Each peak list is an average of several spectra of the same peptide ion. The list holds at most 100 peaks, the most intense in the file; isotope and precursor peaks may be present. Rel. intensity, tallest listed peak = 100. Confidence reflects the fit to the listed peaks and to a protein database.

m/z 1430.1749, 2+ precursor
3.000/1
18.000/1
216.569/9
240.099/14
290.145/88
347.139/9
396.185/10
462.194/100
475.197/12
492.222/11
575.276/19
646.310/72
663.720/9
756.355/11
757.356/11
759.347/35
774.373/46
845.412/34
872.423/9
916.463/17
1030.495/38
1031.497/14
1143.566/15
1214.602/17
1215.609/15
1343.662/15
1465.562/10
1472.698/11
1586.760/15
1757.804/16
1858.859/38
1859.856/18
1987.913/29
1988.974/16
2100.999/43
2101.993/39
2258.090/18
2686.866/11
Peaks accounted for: 290.15 y2 +DR | 462.19 y4 +GD | 575.28 y5 +I | 646.31 y6 +A | 774.37 y7 +Q | 845.41 y8 +A | 916.46 y9 +A | 1030.50 y10 +N | 1143.57 y11 +L | 1214.60 y12 +A | 1343.66 y13 +E | 1472.70 y14 +E | 1757.80 y17 +GDL | 1858.86 y18 +T | 1987.91 y19 +E | 2101.00 y20 +L | 347.14 b3 +SMQ | 475.20 b4 +Q | 759.35 b7 +QGV | 872.42 b8 +L | 756.36 y7-H2O | 757.36 y7-NH3 | 1031.50 y10+i | 1215.61 y12+i | 1859.86 y18+i | 2101.99 y20+i
Ranked matches:
#1 SMQQQGVLETGDLEEALNAAQAIGDDR (very strong)
Modified residues: none | Elemental formula: C116H191N35O47S | Share of listed intensity explained: 86% | Backbone bonds with an ion: 18 of 26 | Organism: Escherichia coli

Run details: Biological source: Escherichia coli. Fragmentation = HCD.